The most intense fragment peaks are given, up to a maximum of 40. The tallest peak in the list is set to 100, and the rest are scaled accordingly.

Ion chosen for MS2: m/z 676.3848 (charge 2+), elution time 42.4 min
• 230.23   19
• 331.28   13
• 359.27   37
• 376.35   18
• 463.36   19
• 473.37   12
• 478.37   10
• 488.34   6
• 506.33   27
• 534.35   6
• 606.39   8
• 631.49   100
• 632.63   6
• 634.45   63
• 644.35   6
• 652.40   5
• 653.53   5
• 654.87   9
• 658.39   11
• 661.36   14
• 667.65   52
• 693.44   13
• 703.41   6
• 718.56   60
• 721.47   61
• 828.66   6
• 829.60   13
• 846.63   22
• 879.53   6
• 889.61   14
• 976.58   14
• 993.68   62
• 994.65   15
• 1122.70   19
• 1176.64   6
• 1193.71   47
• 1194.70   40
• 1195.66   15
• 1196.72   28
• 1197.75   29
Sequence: (tmt)-EFQSPASK(tmt), 99%
Mods: a TMT 6/10/11-plex tag on the N-terminus and a TMT 6/10/11-plex tag on K8; Precursor mass error: +0.1 ppm; Matched intensity: 71%; Bond coverage: 7 of 7; Taxon: Homo sapiens; Measured neutral mass: 1350.755 Da; Stretches of unproven order: none
Identified fragments: 631.49 -> y4, 634.45 -> b3, 993.68 -> y7, 721.47 -> b4, 718.56 -> y5, 667.65 -> prec-H2O^2, 359.27 -> b1, 506.33 -> b2, 846.63 -> y6, 463.36 -> y2, 376.35 -> y1, 994.65 -> y7 iso1, 976.58 -> b7, 889.61 -> b6, 331.28 -> a1, 693.44 -> a4, 829.60 -> y6-NH3, 478.37 -> a2, 606.39 -> a3, 632.63 -> y4 iso1, 488.34 -> b2-H2O, 534.35 -> y3, 828.66 -> y6-H2O, 703.41 -> b4-H2O

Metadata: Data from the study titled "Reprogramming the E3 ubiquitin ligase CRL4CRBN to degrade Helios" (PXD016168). The sample comes from Homo sapiens. Recorded for this sample: run type: fraction series; strain: Jurkat; material: cells; health: T-cell acute lymphoblastic leukemia cell line; time: 4 hours; tmt channels: vehicle (DMSO) x3, ALV1 1 µM, ALV2 1 µM; fraction: 18. Digestion enzyme: trypsin. Measured on Orbitrap Fusion Lumos (CID). Fragment tolerance: 0.5 m/z.